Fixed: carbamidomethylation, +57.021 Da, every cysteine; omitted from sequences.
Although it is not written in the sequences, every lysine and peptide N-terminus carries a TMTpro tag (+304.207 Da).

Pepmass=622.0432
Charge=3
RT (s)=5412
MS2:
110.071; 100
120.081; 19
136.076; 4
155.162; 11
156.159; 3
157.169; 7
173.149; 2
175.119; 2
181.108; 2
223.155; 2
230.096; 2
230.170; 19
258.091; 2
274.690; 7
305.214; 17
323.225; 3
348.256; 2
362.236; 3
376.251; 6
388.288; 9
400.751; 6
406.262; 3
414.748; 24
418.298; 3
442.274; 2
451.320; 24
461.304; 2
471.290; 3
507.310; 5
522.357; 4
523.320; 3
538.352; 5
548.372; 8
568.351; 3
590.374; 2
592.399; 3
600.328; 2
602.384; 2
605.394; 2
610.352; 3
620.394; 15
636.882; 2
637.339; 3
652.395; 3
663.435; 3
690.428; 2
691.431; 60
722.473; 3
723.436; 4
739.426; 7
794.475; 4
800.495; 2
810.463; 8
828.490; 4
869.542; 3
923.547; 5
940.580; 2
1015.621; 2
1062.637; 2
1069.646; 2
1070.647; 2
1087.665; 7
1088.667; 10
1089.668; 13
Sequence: TTLAHIIASNSK
Estimated confidence: confident
Competing matches: n/a
Modified residues: only the fixed ones
Formula: C70[13C]14H144N18[15N]4O24
Explained intensity: 58%
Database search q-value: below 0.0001
From protein: ATPase WRNIP1 (WRNIP1, Q96S55)
Protein positions: 275-286
Protein's organism: Homo sapiens
Precursor neutral mass: 1863.108 Da
Fragment ions:
110.071,imm H
305.214,whole tag
406.262,b1
414.748,b5^2+
451.320,y1
471.290,b6^2+
507.310,b2
538.352,y2
592.399,a3
602.384,b3-18
620.394,b3
652.395,y3
663.435,a4
691.431,b4
739.426,y4
800.495,a5
810.463,y5
828.490,b5
923.547,y6

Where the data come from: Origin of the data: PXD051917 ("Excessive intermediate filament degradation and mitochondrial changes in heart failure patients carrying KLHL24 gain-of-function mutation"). This one is from Homo sapiens. Peptides were produced with trypsin as the protease. How were the spectra acquired? On Orbitrap Exploris 480, using HCD.